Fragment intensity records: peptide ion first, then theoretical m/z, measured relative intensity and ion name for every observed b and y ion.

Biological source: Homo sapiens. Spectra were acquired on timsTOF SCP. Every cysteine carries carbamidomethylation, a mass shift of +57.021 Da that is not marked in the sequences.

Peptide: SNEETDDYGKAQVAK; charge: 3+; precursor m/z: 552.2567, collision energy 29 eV
218.1499 38 y_2
317.2183 38 y_3
331.1248 23 b_3
351.2189 48 y_7++
445.2769 38 y_4
490.2640 25 y_9++
516.3140 28 y_5
547.7775 35 y_10++
570.2280 38 b_10++
598.3013 100 y_11++
644.4090 29 y_6
662.8226 32 y_12++
701.4305 53 y_7
727.3439 11 y_13++
784.3654 30 y_14++
864.4938 29 y_8
979.5208 11 y_9

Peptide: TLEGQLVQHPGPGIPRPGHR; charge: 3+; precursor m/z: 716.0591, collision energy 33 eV
344.1816 50 b_3
466.2521 47 y_4
493.7858 48 y_9++
522.2965 48 y_10++
529.2617 74 b_5
570.8229 100 y_11++
639.3524 63 y_12++
642.3457 61 b_6
703.3817 39 y_13++
741.4141 42 b_7
752.9158 65 y_14++
809.4579 41 y_15++
869.4727 15 b_8
873.4872 35 y_16++
901.9979 51 y_17++
966.5192 16 y_18++
1006.5316 24 b_9
1043.5857 42 y_10

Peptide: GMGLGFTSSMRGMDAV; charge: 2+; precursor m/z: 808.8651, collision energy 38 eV
246.0907 98 b_3
304.1503 31 y_3
359.1747 27 b_4
416.1962 71 b_5
435.1908 87 y_4
492.2122 31 y_5
563.2646 93 b_6
648.3134 45 y_6
664.3123 37 b_7
751.3444 84 b_8
779.3539 27 y_7
866.3859 29 y_8
953.4179 94 y_9
969.4169 34 b_10
1054.4656 100 y_10
1258.5554 53 y_12

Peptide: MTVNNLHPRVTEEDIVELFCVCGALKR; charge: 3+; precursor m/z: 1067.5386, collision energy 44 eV
416.2980 100 y_3
487.3351 70 y_4
544.3566 10 y_5
555.7810 83 y_9++
612.3230 22 y_10++
673.3338 20 b_6
704.3872 44 y_6
803.4556 46 y_7
810.3927 9 b_7
818.8911 97 b_14++
963.4863 39 y_8
989.4886 63 b_17++
1046.0306 10 b_18++
1069.5347 57 y_18++
1110.5547 41 y_9

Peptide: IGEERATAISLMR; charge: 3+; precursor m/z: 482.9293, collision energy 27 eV
306.1594 81 y_2
506.2755 73 y_4
574.3162 62 y_10++
619.3596 64 y_5
667.3483 100 y_12++
828.4210 27 b_8

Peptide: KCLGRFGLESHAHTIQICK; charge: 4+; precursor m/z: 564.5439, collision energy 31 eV
289.1329 27 b_2
307.1435 100 y_2
420.2275 77 y_3
450.2420 98 y_7++
531.2817 92 b_9++
548.2861 25 y_4
554.2900 30 y_9++
574.7977 37 b_10++
643.3271 63 b_11++
661.3702 69 y_5
678.8457 76 b_12++
747.3801 61 y_13++
762.4080 59 b_6
762.4178 60 y_6
854.4410 26 b_15++

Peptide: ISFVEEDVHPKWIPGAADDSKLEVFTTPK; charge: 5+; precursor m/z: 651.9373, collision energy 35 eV
201.1234 67 b_2
244.1656 97 y_2
345.2133 70 y_3
447.2602 50 b_4
528.7535 15 b_9++
575.3293 41 y_10++
593.3293 56 y_5
641.3273 48 b_11++
692.3978 21 y_6
725.8748 38 y_13++
789.9041 40 y_15++
790.9090 100 b_13++
821.4404 50 y_7
838.4305 27 y_16++
839.4354 49 b_14++
867.9461 42 b_15++
934.5244 36 y_8
1521.7795 31 y_14

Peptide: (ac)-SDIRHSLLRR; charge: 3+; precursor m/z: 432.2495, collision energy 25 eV
279.1977 62 y_4++
322.7137 48 y_5++
326.1641 100 b_5++
331.2201 23 y_2
369.6801 97 b_6++
391.2432 57 y_6++
444.3041 52 y_3
469.2938 48 y_7++
514.2620 59 b_4
557.3882 31 y_4
560.8147 71 b_9++
644.4202 8 y_5
738.3529 40 b_6
781.4791 29 y_6

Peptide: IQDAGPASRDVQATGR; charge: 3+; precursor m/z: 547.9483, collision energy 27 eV
242.1499 43 b_2
357.1768 29 b_3
404.2252 27 y_4
428.2140 32 b_4
448.7329 64 b_9++
495.2598 86 y_9++
530.7783 53 y_10++
532.2838 30 y_5
579.3047 100 y_11++
607.8154 68 y_12++
631.3522 16 y_6
643.3340 79 y_13++
655.3284 38 b_13++
700.8475 87 y_14++
746.3792 24 y_7
764.8768 15 y_15++

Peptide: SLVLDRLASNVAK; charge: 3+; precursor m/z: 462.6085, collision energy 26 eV
218.1499 43 y_2
487.2749 58 y_9++
543.8170 100 y_10++
584.8379 56 b_11++
589.3304 58 y_6
593.3511 76 y_11++

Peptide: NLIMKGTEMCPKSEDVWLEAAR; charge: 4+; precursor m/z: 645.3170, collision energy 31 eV
228.1343 8 b_2
246.1561 3 y_2
317.1932 18 y_3
341.2183 20 b_3
373.2032 15 y_6++
446.2358 64 y_4
472.2588 5 b_4
544.7722 8 y_9++
559.3198 100 y_5
600.3538 7 b_5
657.3752 11 b_6
700.8621 8 y_12++
745.3992 5 y_6
745.8618 10 b_13++
758.4229 1 b_7
844.4676 7 y_7
867.8966 25 b_15++
887.4655 1 b_8
917.4308 7 b_16++
959.4945 5 y_8
961.4427 5 y_16++
989.9535 12 y_17++
1010.4705 8 b_17++
1018.5060 3 b_9
1178.5366 9 b_10

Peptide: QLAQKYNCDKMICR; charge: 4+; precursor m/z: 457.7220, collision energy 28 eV
313.1870 50 b_3
335.1496 55 y_2
448.2337 26 y_3
491.7170 100 y_7++
548.7385 55 y_8++
579.2742 66 y_4
630.2701 79 y_9++
707.3691 62 y_5
982.4267 31 y_7

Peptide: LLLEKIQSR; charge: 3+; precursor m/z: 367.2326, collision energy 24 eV
227.1754 65 b_2
262.1510 88 y_2
380.7192 100 y_6++
390.2096 46 y_3
493.8033 59 y_8++
503.2936 40 y_4
631.3886 41 y_5
760.4312 94 y_6
873.5153 33 y_7

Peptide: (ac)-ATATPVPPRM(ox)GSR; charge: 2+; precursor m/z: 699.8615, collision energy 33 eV
215.1026 60 b_2
286.1397 100 b_3
387.1874 84 b_4
484.2402 74 b_5
816.4145 99 y_7
933.5153 13 b_9
1012.5356 13 y_9